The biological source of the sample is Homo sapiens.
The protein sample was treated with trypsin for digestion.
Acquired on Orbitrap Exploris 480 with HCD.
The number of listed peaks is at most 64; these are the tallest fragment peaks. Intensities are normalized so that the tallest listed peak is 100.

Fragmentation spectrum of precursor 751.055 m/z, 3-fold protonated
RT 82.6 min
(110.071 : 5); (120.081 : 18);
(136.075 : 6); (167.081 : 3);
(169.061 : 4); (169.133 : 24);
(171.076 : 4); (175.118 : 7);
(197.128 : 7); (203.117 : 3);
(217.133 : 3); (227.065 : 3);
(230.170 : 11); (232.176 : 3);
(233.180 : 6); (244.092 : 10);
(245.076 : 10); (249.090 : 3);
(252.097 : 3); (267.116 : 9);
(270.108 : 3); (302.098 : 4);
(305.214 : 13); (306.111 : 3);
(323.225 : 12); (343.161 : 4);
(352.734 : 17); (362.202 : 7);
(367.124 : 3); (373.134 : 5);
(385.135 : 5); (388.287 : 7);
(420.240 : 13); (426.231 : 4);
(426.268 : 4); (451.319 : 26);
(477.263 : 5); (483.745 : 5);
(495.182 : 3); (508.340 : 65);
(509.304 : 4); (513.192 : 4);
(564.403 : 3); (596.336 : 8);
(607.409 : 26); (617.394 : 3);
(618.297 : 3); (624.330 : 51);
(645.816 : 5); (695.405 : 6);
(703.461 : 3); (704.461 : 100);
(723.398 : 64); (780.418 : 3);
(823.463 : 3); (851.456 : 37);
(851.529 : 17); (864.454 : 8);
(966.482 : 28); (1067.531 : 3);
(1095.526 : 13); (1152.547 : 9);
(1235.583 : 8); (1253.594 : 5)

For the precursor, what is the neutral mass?
2250.143 Da, where the mass equals 3 times (m/z − 1.00728).

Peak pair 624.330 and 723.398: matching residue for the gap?
Spacing 99.068 -> valine (V), residue mass 99.068.

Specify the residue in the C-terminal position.
K, that is, lysine.

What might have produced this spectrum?
(+304.21)-DGFVQDEGTM(+15.99)FPVGK(+304.21) (99%)

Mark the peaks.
{"immonium F": 120.081, "int. PV-CO": 169.133, "int. PV": 197.128, "int. DE-H2O": 227.065, "int. QD": 244.092, "int. DE": 245.076, "int. TM(+15.99)": 249.090, "int. DEG": 302.098, "whole tag": 305.214, "int. GTM(+15.99)": 306.111, "int. VQD": 343.161, "y4 2+": 352.734, "int. QDE": 373.134, "b1": 420.240, "y5 2+": 426.268, "y1": 451.319, "b2": 477.263, "y2": 508.340, "a3": 596.336, "y3": 607.409, "b3": 624.330, "a4": 695.405, "y4": 704.461, "b4": 723.398, "a5": 823.463, "b5": 851.456, "y5": 851.529, "b6": 966.482, "a7": 1067.531, "b7": 1095.526, "b8": 1152.547, "b9-H2O": 1235.583, "b9": 1253.594}

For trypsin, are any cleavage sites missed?
Count: 0.